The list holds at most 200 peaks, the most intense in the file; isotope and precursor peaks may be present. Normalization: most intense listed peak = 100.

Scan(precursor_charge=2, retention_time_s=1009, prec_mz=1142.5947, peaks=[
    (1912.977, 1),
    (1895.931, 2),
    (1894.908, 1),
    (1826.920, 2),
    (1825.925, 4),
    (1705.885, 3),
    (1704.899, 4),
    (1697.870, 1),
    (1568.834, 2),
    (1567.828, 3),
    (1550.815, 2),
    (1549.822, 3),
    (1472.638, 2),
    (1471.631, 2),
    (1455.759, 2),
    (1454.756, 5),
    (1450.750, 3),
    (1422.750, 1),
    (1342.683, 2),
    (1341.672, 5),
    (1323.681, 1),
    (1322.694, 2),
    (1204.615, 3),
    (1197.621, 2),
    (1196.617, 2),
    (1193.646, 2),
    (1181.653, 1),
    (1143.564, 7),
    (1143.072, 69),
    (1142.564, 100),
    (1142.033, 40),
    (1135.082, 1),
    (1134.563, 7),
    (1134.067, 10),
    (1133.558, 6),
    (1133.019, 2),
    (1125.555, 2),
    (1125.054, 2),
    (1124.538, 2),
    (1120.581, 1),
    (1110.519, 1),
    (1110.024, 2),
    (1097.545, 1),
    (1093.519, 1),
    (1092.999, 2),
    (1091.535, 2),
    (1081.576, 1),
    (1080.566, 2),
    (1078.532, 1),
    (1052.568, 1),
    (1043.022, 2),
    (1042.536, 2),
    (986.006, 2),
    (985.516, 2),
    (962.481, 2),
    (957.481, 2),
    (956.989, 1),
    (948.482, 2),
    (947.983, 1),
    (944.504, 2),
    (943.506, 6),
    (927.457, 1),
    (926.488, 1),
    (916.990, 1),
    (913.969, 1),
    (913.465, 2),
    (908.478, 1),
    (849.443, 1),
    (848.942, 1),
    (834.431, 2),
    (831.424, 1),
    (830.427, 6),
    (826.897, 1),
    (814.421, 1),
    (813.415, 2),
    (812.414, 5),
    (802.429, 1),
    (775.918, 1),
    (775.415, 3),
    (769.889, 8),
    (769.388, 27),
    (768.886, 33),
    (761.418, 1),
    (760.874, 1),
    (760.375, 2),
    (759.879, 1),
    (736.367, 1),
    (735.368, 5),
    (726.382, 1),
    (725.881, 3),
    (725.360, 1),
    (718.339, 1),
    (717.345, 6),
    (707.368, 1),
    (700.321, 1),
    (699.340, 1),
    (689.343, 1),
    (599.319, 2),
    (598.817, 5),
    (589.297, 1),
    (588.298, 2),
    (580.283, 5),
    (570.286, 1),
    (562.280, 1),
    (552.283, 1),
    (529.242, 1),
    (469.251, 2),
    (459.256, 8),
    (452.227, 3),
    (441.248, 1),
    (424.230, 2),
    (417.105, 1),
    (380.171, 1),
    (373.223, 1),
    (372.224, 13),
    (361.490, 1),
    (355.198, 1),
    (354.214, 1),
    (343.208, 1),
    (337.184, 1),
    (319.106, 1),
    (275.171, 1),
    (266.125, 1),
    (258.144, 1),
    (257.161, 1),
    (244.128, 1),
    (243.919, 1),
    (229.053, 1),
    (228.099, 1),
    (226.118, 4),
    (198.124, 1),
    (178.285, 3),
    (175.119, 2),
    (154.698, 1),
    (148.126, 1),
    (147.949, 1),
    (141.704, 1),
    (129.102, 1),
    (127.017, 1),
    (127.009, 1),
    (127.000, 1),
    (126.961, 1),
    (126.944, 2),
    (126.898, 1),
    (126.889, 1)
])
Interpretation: TVNHQHIIHLEQVFESPQK, 0.99
Modified residues: none
Elemental formula: C102H158N30O30
Bond coverage: 16 of 18
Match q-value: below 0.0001
From protein: Serine/threonine-protein kinase 33 (Stk33, Q924X7)
Position in protein: 164-182
Fragment assignments: 129.102 y(1)-H2O | 198.124 int PQ-CO | 226.118 int PQ | 257.161 y(2)-H2O | 258.144 y(2)-NH3 | 266.125 int HQ | 275.171 y(2) | 354.214 y(3)-H2O | 355.198 y(3)-NH3 | 372.224 y(3) | 424.230 a(4) | 441.248 y(4)-H2O | 452.227 b(4) | 459.256 y(4) | 562.280 b(5)-H2O | 570.286 y(5)-H2O | 580.283 b(5) | 588.298 y(5) | 589.297 y(5) isotope | 689.343 a(6) | 699.340 b(6)-H2O | 700.321 b(6)-NH3 | 717.345 b(6) | 718.339 y(6)-NH3 | 725.881 b(12)(2+) | 726.382 b(12)(2+) isotope | 735.368 y(6) | 736.367 y(6) isotope | 775.415 b(13)(2+) | 775.918 b(13)(2+) isotope | 802.429 a(7) | 812.414 b(7)-H2O | 813.415 b(7)-H2O isotope | 814.421 b(7)-H2O 2nd isotope | 830.427 b(7) | 831.424 b(7) isotope | 834.431 y(7) | 848.942 b(14)(2+) | 849.443 b(14)(2+) isotope | 908.478 y(15)-NH3(2+) | 913.465 b(15)(2+) | 913.969 b(15)(2+) isotope | 916.990 y(15)(2+) | 926.488 b(8)-NH3 | 943.506 b(8) | 944.504 b(8) isotope | 947.983 b(16)-H2O(2+) | 948.482 b(16)-NH3(2+) | 956.989 b(16)(2+) | 962.481 y(8) | 985.516 y(16)(2+) | 1042.536 y(17)(2+) | 1052.568 a(9) | 1080.566 b(9) | 1081.576 b(9) isotope | 1091.535 y(9) | 1134.067 precursor-NH3(2+) | 1134.563 precursor-NH3(2+) isotope | 1193.646 b(10) | 1204.615 y(10) | 1322.694 b(11) | 1323.681 y(11)-H2O | 1341.672 y(11) | 1342.683 y(11) isotope | 1422.750 a(12) | 1450.750 b(12) | 1454.756 y(12) | 1455.759 y(12) isotope | 1549.822 b(13) | 1550.815 b(13) isotope | 1567.828 y(13) | 1568.834 y(13) isotope | 1704.899 y(14) | 1825.925 b(15) | 1826.920 b(15) isotope | 1895.931 b(16)-NH3 | 1912.977 b(16)

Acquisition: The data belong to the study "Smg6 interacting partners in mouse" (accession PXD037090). The sample comes from Mus musculus. The sample: material: chromatoid body from testis; genotype: Smg6 germ-cell conditional knockout (Ngn3-Cre); extract: DDX4 immunoprecipitation (chromatoid body isolation). The protease used was trypsin. Peptides were fragmented with HCD and the spectra were recorded on LTQ Orbitrap Elite.